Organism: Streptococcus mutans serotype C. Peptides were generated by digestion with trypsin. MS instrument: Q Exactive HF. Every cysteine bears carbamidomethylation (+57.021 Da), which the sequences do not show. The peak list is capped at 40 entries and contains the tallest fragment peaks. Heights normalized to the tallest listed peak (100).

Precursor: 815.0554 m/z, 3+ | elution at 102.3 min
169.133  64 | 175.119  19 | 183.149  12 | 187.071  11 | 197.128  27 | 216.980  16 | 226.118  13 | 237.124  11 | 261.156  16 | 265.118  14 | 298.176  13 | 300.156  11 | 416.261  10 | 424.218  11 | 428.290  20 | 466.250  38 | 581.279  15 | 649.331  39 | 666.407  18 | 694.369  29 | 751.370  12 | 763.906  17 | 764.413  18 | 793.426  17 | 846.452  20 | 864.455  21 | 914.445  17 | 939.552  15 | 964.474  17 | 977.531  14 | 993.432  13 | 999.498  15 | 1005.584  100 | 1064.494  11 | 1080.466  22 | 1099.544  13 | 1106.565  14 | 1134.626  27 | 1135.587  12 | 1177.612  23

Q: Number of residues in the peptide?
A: 21 residues long.

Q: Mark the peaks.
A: 261.16 y2+, 300.16 int AID, 424.22 y3+, 649.33 y5+, 751.37 b7+, 846.45 b8-H2O+, 864.46 b8+, 977.53 b9+, 993.43 y8+, 1064.49 y18-NH3++, 1080.47 y9+, 1106.57 b10+, 1177.61 b11+

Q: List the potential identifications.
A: NAIDHLSILEAWSDNDPQYNK, very strong

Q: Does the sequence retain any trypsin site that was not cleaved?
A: There are none.

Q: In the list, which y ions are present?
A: y2, y3, y5, y8 and y9.

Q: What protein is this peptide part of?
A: dextransucrase (gtfD, M4JCK8), residues 494 to 514.